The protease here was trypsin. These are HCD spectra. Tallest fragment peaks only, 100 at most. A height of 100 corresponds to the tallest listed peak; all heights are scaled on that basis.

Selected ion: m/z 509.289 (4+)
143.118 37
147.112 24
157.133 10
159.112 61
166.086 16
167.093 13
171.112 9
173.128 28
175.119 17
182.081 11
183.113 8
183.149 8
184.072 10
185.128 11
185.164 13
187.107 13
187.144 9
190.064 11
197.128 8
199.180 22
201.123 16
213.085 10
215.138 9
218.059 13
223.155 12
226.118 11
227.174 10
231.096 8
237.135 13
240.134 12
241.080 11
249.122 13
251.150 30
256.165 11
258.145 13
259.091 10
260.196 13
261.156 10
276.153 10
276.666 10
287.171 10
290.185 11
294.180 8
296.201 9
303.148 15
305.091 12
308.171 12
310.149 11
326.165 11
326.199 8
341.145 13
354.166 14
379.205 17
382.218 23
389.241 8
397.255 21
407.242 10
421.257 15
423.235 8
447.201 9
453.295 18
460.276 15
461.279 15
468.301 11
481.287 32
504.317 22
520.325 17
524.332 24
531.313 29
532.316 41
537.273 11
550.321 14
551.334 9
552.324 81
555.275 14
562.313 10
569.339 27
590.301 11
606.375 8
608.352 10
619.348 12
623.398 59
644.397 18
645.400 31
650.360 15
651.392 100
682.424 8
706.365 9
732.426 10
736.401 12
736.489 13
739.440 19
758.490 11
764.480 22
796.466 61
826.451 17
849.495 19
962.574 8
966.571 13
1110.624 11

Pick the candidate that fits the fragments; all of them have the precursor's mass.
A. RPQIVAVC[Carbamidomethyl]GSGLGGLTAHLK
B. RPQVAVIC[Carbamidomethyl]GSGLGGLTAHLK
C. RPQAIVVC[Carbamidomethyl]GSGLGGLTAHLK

RPQVAVIC[Carbamidomethyl]GSGLGGLTAHLK (B). Matches among the b and y ions: 12 for A, 16 for B and 12 for C.

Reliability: secure
What each peak is: y1 (147.112), b2-NH3 (237.135), SGL-H2O internal (240.134), SGL internal (258.145), y2 (260.196), b5++ (276.666), C[Carbamidomethyl]GS internal (305.091), TAH internal (310.149), b6++ (326.199), b3 (382.218), y3 (397.255), LTAH internal (423.235), a4 (453.295), b4 (481.287), a5 (524.332), y5-H2O (551.334), b5 (552.324), y5 (569.339), a6 (623.398), b6 (651.392), y6 (682.424), y7 (739.440), b7 (764.480), y8 (796.466), y10 (966.571), y12 (1110.624)